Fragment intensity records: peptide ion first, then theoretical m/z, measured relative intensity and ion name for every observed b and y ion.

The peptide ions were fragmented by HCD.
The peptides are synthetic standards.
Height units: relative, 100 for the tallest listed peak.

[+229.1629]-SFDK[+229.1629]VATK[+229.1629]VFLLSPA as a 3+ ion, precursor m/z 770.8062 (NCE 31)
-----
(187.108 100) = y2
(274.140 33) = y3
(468.781 3) = b4(2+)
(518.316 8) = b5(2+)
(553.834 8) = b6(2+)
(579.298 18) = b3
(782.987 10) = b8(2+)
(832.521 10) = b9(2+)
(866.560 12) = y12(2+)
(906.055 18) = b10(2+)
(962.597 28) = b11(2+)
(1019.139 33) = b12(2+)
(1062.655 43) = b13(2+)
-----

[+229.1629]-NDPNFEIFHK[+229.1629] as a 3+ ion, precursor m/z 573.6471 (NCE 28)
-----
(257.171 67) = y2(2+)
(330.705 56) = y3(2+)
(344.213 3) = b1
(376.276 65) = y1
(387.247 27) = y4(2+)
(451.768 6) = y5(2+)
(459.240 72) = b2
(513.335 100) = y2
(525.303 9) = y6(2+)
(556.293 4) = b3
(582.324 3) = y7(2+)
(630.851 63) = y8(2+)
(660.403 76) = y3
(670.336 51) = b4
(672.333 13) = b9(2+)
(688.364 1) = y9(2+)
(773.487 18) = y4
(817.404 19) = b5
(902.530 6) = y5
(946.447 60) = b6
(1059.531 31) = b7
(1206.599 15) = b8
-----

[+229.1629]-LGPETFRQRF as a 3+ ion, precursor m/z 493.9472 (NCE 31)
-----
(166.086 29) = y1
(322.187 6) = y2
(343.254 17) = b1
(377.211 4) = y5(2+)
(400.276 100) = b2
(427.735 70) = y6(2+)
(450.246 25) = y3
(515.798 18) = b7(2+)
(540.783 8) = y8(2+)
(569.294 26) = y9(2+)
(579.827 13) = b8(2+)
(606.347 6) = y4
(626.371 98) = b4
(727.419 23) = b5
-----

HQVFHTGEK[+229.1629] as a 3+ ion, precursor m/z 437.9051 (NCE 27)
-----
(266.125 24) = b2
(325.164 57) = b5(2+)
(332.197 11) = y4(2+)
(365.193 10) = b3
(375.688 34) = b6(2+)
(376.276 40) = y1
(400.727 26) = y5(2+)
(404.198 9) = b7(2+)
(468.720 5) = b8(2+)
(474.261 14) = y6(2+)
(505.318 32) = y2
(512.262 41) = b4
(523.795 32) = y7(2+)
(562.340 100) = y3
(587.825 37) = y8(2+)
(649.320 15) = b5
(663.387 70) = y4
(800.446 5) = y5
(947.515 5) = y6
-----

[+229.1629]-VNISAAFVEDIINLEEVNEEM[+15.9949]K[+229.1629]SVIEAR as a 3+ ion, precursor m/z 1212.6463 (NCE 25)
-----
(175.119 22) = y1
(246.156 86) = y2
(329.239 51) = b1
(375.199 27) = y3
(556.366 41) = b3
(589.842 39) = y8(2+)
(643.398 22) = b4
(654.363 41) = y9(2+)
(714.435 27) = b5
(775.906 18) = y11(2+)
(785.472 31) = b6
(825.440 24) = y12(2+)
(889.961 31) = y13(2+)
(932.540 22) = b7
(1011.025 20) = y15(2+)
(1031.609 24) = b8
(1068.046 22) = y16(2+)
(1124.588 14) = y17(2+)
(1181.130 100) = y18(2+)
(1238.644 29) = y19(2+)
(1275.678 49) = b10
(1352.699 33) = y21(2+)
(1426.234 20) = y22(2+)
(1461.752 27) = y23(2+)
(1540.787 49) = y25(2+)
(1574.828 16) = b24(2+)
(1597.329 14) = y26(2+)
(1631.370 18) = b25(2+)
(1654.350 35) = y27(2+)
(1695.891 47) = b26(2+)
(1731.410 18) = b27(2+)
-----

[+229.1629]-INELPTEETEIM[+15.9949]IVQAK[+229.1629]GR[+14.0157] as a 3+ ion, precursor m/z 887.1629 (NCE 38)
-----
(189.135 14) = y1
(246.156 8) = y2
(302.211 2) = y3(2+)
(337.729 2) = y4(2+)
(343.254 28) = b1
(401.758 2) = y5(2+)
(451.293 6) = y6(2+)
(457.297 16) = b2
(507.835 6) = y7(2+)
(586.340 70) = b3
(603.414 6) = y3
(637.894 4) = y9(2+)
(674.451 9) = y4
(699.424 100) = b4
(802.510 16) = y5
(817.461 2) = y12(2+)
(897.524 12) = b6
(901.578 23) = y6
(981.032 5) = y15(2+)
(1014.662 13) = y7
(1026.567 14) = b7
(1155.609 10) = b8
(1161.698 3) = y8
(1256.657 3) = b9
(1385.700 8) = b10
(1498.784 3) = b11
-----